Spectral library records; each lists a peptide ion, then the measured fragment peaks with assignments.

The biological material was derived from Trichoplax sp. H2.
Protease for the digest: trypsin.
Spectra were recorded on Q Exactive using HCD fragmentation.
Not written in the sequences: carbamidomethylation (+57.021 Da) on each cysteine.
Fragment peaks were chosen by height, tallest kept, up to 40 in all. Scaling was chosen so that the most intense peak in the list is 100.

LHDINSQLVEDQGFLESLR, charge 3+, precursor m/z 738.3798
102.055 (16)[E immonium] 110.071 (36)[H immonium] 120.081 (72)[F immonium] 129.102 (45) 136.076 (80)
147.112 (15) 169.133 (62) 175.119 (62)[y1] 187.144 (13) 201.122 (33)
216.097 (13) 217.137 (100) 244.093 (52) 245.130 (30) 251.150 (15)[b2]
284.124 (14) 375.131 (15) 391.160 (14) 469.254 (18) 504.271 (13)[y4]
617.358 (18)[y5] 635.288 (13) 641.301 (17) 694.341 (16) 697.334 (14)
728.338 (99) 728.461 (15) 808.385 (42)[b7] 821.446 (51)[y7] 841.421 (71)
842.414 (15) 878.383 (13) 921.473 (18)[b8] 949.505 (17)[y8] 988.476 (44)
1062.490 (14) 1064.517 (34)[y9] 1116.527 (19) 1193.555 (39)[y10] 1231.567 (62)
Confidence: 99%